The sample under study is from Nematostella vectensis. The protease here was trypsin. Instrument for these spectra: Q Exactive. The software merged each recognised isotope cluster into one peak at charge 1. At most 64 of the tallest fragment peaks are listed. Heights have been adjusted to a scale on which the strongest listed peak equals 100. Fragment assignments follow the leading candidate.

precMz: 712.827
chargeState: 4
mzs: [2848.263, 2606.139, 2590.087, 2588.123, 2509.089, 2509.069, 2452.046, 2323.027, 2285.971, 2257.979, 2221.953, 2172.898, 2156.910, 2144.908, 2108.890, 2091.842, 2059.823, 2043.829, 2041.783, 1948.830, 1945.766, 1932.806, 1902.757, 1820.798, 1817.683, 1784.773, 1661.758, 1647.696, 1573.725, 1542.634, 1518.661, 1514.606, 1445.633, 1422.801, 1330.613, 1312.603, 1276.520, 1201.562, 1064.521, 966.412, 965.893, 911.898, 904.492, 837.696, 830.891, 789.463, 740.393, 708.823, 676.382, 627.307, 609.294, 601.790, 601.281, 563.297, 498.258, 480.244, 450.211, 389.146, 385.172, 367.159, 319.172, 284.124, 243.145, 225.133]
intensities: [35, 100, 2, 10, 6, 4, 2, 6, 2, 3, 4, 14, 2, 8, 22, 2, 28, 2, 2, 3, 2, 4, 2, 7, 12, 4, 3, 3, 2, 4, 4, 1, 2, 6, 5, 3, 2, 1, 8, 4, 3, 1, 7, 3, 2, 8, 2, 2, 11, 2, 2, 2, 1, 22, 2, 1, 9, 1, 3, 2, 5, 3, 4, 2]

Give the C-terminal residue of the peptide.
Arginine, i.e. R.

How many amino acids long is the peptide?
Number of residues: 25.

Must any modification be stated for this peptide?
Yes, it bears carbamidomethylation on C9, carbamidomethylation on C11 and carbamidomethylation on C17.

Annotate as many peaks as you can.
319.172 is y3 +GSR, 450.211 is y4 +M, 563.297 is y5 +L, 676.382 is y6 +I, 789.463 is y7 +L, 904.492 is y8 +D, 1064.521 is y9 +C[Carbamidomethyl], 1201.562 is y10 +H, 1330.613 is y11 +E, 1445.633 is y12 +D, 1573.725 is y13 +K, 830.891 is y14²⁺ +S, 1820.798 is y15 +C[Carbamidomethyl], 1948.830 is y16 +Q, 2108.890 is y17 +C[Carbamidomethyl], 2221.953 is y18 +I, 2323.027 is y19 +T, 2452.046 is y20 +E, 2509.089 is y21 +G, 2606.139 is y22 +P, 243.145 is b3 +GGK, 627.307 is b7, 740.393 is b8 +I, 1518.661 is b14, 1647.696 is b15 +E, 1784.773 is b16 +H, 2059.823 is b18 +C[Carbamidomethyl]D, 2172.898 is b19 +L, 2285.971 is b20 +I, 1312.603 is y11-H2O, 966.412 is y16-NH3²⁺, 2091.842 is y17-NH3, 2588.123 is y22-H2O, 225.133 is b3-H2O, 609.294 is b7-H2O, 2041.783 is b18-H2O, 2144.908 is a19, 2257.979 is a20, 2848.263 is parent, 284.124 is PGE internal, 385.172 is PGET internal, 389.146 is C[Carbamidomethyl]DL internal

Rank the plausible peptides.
GGKPGETIC[Carbamidomethyl]QC[Carbamidomethyl]SKDEHC[Carbamidomethyl]DLILMGSR - 0.99

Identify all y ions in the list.
y3, y4, y5, y6, y7, y8, y9, y10, y11, y12, y13, y14, y15, y16, y17, y18, y19, y20, y21 and y22.

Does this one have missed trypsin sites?
1; cleavage was missed after K13.

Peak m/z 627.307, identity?
That's b7 at m/z 627.307, in other words the first 7 residues (GGKPGET), charge 1+.